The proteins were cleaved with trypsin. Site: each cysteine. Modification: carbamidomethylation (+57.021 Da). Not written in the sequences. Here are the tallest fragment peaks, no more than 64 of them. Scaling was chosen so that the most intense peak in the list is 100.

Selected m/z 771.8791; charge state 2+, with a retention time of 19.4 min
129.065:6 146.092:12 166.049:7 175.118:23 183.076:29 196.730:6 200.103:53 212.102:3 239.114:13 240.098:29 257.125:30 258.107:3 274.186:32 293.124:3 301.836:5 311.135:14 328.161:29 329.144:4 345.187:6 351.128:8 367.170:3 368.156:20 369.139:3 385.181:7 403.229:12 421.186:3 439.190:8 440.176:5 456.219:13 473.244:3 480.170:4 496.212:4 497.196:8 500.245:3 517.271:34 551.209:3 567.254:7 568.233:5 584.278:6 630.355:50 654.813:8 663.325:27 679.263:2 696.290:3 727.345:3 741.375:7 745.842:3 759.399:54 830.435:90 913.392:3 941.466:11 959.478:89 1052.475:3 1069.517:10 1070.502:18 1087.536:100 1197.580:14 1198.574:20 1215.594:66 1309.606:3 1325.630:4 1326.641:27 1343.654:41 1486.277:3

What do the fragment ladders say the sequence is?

The neutral mass is 1541.744 Da for the 2+ precursor at m/z 771.8791.

y series | from C-terminus | start H2O + H+ (19.018):
y1 175.118: +156.100 = R
y2 274.186: +99.068 = V
y3 403.229: +129.043 = E
y4 517.271: +114.042 = N
y5 630.355: +113.084 = L/I
y6 759.399: +129.044 = E
y7 830.435: +71.036 = A
y8 959.478: +129.043 = E
y9 1087.536: +128.058 = Q
y10 1215.594: +128.058 = Q
y11 1343.654: +128.060 = Q
Between the last y ion and the whole peptide (MH+): 199.10 = possibly A + Q (order not shown)

b-ion series, N-terminus onward, starting at 1.007 (a proton):
b2 200.103: +199.096 = possibly A + Q (order not shown)
b3 328.161: +128.058 = Q
b4 456.219: +128.058 = Q
b5 584.278: +128.059 = Q
b? 913.392: +329.114 = an unassigned stretch

Reading, N- to C-terminus: {199.096}QQQEAELNEVR (unresolved stretches are given as masses). L stands for leucine or isoleucine, which have the same mass.

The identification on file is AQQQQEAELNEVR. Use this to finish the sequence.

- AQ: calculated 199.096, observed 199.096
Total: 1541.743 Da calculated, 1541.744 Da from the precursor.

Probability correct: 0.99
Peak annotations: 175.12 y1, 274.19 y2, 403.23 y3, 517.27 y4, 630.36 y5, 759.40 y6, 830.44 y7, 959.48 y8, 1087.54 y9, 1215.59 y10, 1343.65 y11, 200.10 b2, 328.16 b3, 456.22 b4, 584.28 b5, 913.39 b8, 500.25 y4-NH3, 941.47 y8-H2O, 1069.52 y9-H2O, 1070.50 y9-NH3, 1197.58 y10-H2O, 1198.57 y10-NH3, 1325.63 y11-H2O, 663.33 y11-H2O 2+, 183.08 b2-NH3, 311.14 b3-NH3, 439.19 b4-NH3, 567.25 b5-NH3, 696.29 b6-NH3, 240.10 int(QE-H2O), 257.13 int(QQ), 258.11 int(QE), 329.14 int(QEA), 385.18 int(QQQ)